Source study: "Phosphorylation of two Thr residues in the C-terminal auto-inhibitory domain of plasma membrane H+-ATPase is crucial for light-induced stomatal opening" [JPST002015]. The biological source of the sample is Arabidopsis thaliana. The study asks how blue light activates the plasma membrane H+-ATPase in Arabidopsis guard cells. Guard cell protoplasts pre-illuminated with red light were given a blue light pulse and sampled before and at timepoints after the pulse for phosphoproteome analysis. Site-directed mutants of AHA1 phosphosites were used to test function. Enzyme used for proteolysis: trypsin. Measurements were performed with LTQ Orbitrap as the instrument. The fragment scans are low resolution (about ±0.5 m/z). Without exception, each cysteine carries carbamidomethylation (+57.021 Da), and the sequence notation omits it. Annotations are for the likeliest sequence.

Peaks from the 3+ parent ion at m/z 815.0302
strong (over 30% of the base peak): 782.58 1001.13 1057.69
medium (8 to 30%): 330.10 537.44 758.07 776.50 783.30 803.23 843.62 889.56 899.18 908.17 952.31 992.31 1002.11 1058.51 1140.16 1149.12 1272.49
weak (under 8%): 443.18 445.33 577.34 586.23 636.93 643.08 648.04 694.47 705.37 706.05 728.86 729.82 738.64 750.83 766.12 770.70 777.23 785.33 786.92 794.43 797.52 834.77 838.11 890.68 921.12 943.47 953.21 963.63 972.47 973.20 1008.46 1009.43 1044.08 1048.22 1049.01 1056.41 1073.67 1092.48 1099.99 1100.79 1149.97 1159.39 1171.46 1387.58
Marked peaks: b3 (330.10); b4 (443.18); y8^2+ (445.33); y10-98^2+ (537.44); y10^2+ (586.23); b12^2+ (636.93); b13^2+ (694.47); b14-98^2+ (728.86); y13^2+ (750.83); b7 (758.07); y14-98^2+ (766.12); b15-98^2+ (777.23); precursor-98^3+ (782.58); y15-98^2+ (794.43); y15^2+ (843.62); y8 (889.56); y8 isotope (890.68); y16-18^2+ or y16-17^2+ (899.18); y16^2+ (908.17); b9 (943.47); y18-98^2+ (952.31); y17^2+ (972.47); y18^2+ (1001.13); y19-98^2+ (1008.46); y9 (1056.41); y19^2+ (1057.69); b20^2+ (1092.48); b21-98^2+ (1099.99); b21-18^2+ (1140.16); b21^2+ (1149.12); b11 (1159.39); y10 (1171.46); b12 (1272.49); b13 (1387.58)
Best hit: DDVLGEEGKTDIDS[Phospho]PDTTNTIK
Estimated confidence: almost certain
Lower-ranked matches: -
Modified residues: phosphorylation on S14; Molecular formula: C97H160N25O46P; Calculated mass: 2442.0687 Da; Precursor mass error: +0.0 ppm; Backbone bonds with an ion: 12 of 21